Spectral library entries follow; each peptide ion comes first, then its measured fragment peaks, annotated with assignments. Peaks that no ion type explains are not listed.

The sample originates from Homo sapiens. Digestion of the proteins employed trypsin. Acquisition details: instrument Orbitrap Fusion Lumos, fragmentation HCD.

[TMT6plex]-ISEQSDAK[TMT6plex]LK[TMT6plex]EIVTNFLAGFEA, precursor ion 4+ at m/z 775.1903
120.080/70.1 [Imm-F]
177.102/14.6 [int GF-CO]
201.086/34.4 [y2-H2O+]
205.097/5.0 [int GF]
230.169/9.8 [intact tag]
249.123/3.8 [int FE-CO]
276.134/3.7 [int AGF]
277.118/7.7 [int FE]
315.261/3.2 [a1+]
343.254/4.5 [b1+]
405.179/4.3 [y4-H2O+]
596.701/4.9 [b10+++]
639.714/16.4 [b11+++]
677.408/20.6 [b12+++]
710.432/19.2 [b13+++]
744.112/11.9 [b14+++]
782.127/97.4 [b15+++]
831.151/100.0 [b16+++]
868.845/38.8 [b17+++]
889.452/13.5 [b6+]
892.523/27.5 [b18+++]
911.531/27.7 [b19+++]
1065.143/6.3 [b13++]
1172.688/8.9 [b15++]
Reliability: probable

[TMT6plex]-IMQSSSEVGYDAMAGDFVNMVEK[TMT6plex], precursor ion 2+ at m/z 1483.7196
120.080/7.2 [Imm-F]
230.170/100.0 [intact tag]
315.259/23.3 [a1+]
343.255/49.3 [b1+]
376.276/56.5 [y1+]
474.295/38.3 [b2+]
505.317/47.5 [y2+]
574.356/11.2 [a3+]
602.355/42.4 [b3+]
604.388/30.1 [y3+]
661.393/9.3 [a4+]
689.387/37.2 [b4+]
735.418/20.0 [y4+]
776.416/17.9 [b5+]
849.468/38.2 [y5+]
863.453/22.6 [b6+]
948.545/14.8 [y6+]
964.497/14.7 [a7+]
974.479/8.9 [b7-H2O+]
992.491/75.7 [b7+]
1091.561/44.6 [b8+]
1095.605/36.3 [y7+]
1148.576/24.8 [b9+]
1267.643/16.3 [y9+]
1311.641/10.5 [b10+]
1338.686/19.8 [y10+]
1426.679/20.6 [b11+]
1469.722/10.2 [y11+]
1475.228/18.8 [precursor-NH3++]
1540.750/11.1 [y12+]
Reliability: confident

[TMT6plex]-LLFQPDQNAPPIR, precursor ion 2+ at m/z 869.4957
120.080/12.3 [Imm-F]
175.118/20.2 [y1+]
230.170/100.0 [intact tag]
315.259/21.3 [a1+]
343.254/48.3 [b1+]
428.344/5.0 [a2+]
456.338/35.7 [b2+]
465.282/23.1 [y4-NH3+]
482.309/24.9 [y4+]
536.319/5.4 [y5-NH3+]
553.344/8.4 [y5+]
575.410/5.9 [a3+]
603.407/31.0 [b3+]
731.466/35.9 [b4+]
778.423/7.3 [y7-NH3+]
795.447/50.4 [y7+]
860.982/7.9 [precursor-NH3++]
943.536/17.7 [b6+]
1007.524/44.2 [y9+]
1117.561/6.1 [y10-H2O+]
1118.541/5.3 [y10-NH3+]
1135.593/15.7 [y10+]
1185.639/9.4 [b8+]
1256.686/13.4 [b9+]
1282.647/35.6 [y11+]
1395.735/30.4 [y12+]
Reliability: confident

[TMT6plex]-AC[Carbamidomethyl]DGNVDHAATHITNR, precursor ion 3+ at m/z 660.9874
110.070/81.2 [Imm-H]
175.118/18.5 [y1+]
181.107/4.5 [int HA-CO]
209.102/10.3 [int HA]
225.097/8.5 [int DH-CO]
230.169/17.8 [intact tag]
239.113/5.7 [int TH]
253.092/7.6 [int DH]
272.134/4.4 [y2-NH3+]
301.206/10.2 [b1+]
310.150/8.4 [int ATH]
320.679/5.8 [y5++]
381.187/5.6 [int HAAT]
390.209/18.8 [y3+]
423.236/3.9 [int ATHI]
442.241/6.2 [y8++]
461.237/9.6 [b2+]
503.293/19.4 [y4+]
510.769/13.9 [y9++]
511.269/16.0 [y9++ 13C]
540.739/4.7 [b8-H2O++]
549.744/40.5 [b8++]
576.264/39.0 [b3+]
576.755/4.5 [b9-NH3++]
585.263/16.9 [b9++]
620.783/8.3 [b10++]
623.326/4.8 [y5-NH3+]
633.285/14.4 [b4+]
640.351/26.5 [y5+]
719.332/11.5 [a5+]
741.398/31.1 [y6+]
747.328/56.9 [b5+]
794.421/4.0 [y7-H2O+]
812.436/63.8 [y7+]
818.401/5.2 [a6+]
846.398/14.7 [b6+]
883.473/54.5 [y8+]
944.399/5.9 [b7-NH3+]
961.423/100.0 [b7+]
1020.531/18.9 [y9+]
1135.562/8.7 [y10+]
1136.568/10.0 [y10+ 13C]
Reliability: confident

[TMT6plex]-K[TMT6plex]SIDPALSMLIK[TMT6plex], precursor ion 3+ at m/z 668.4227
217.136/18.7 [int ML-CO]
230.169/14.7 [intact tag]
245.131/6.2 [int ML]
337.733/2.6 [b2++]
376.275/21.1 [y1+]
394.276/4.3 [b3++]
451.789/100.0 [b4++]
489.359/16.8 [y2+]
500.314/5.8 [b5++]
535.835/20.6 [b6++]
592.375/13.8 [b7++]
602.444/13.4 [y3+]
626.887/10.8 [b8-H2O++]
635.892/16.2 [b8++]
662.420/2.0 [precursor-H2O+++]
692.409/6.1 [b9-H2O++]
701.414/5.5 [b9++]
733.483/8.4 [y4+]
757.953/3.3 [b10++]
820.515/17.4 [y5+]
902.568/9.9 [b4+]
933.598/5.2 [y6+]
1004.641/2.6 [y7+]
1070.655/2.3 [b6+]
1101.687/23.1 [y8+]
1216.717/1.9 [y9+]
Reliability: confident

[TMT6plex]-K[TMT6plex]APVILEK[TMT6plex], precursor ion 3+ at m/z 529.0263
169.134/7.6 [int PV-CO]
197.128/7.0 [int PV]
230.171/53.1 [intact tag]
294.218/22.6 [b1++]
329.737/47.2 [b2++]
376.276/35.5 [y1+]
378.264/18.3 [b3++]
427.798/100.0 [b4++]
484.340/67.6 [b5++]
505.319/49.3 [y2+]
523.025/5.3 [precursor-H2O+++]
540.882/27.3 [b6++]
587.428/16.6 [b1+]
605.403/22.0 [b7++]
618.403/65.0 [y3+]
658.466/12.3 [b2+]
731.486/52.3 [y4+]
830.552/9.2 [y5+]
854.587/14.4 [b4+]
927.605/36.5 [y6+]
967.670/11.8 [b5+]
998.642/15.6 [y7+]
1080.755/5.4 [b6+]
Reliability: confident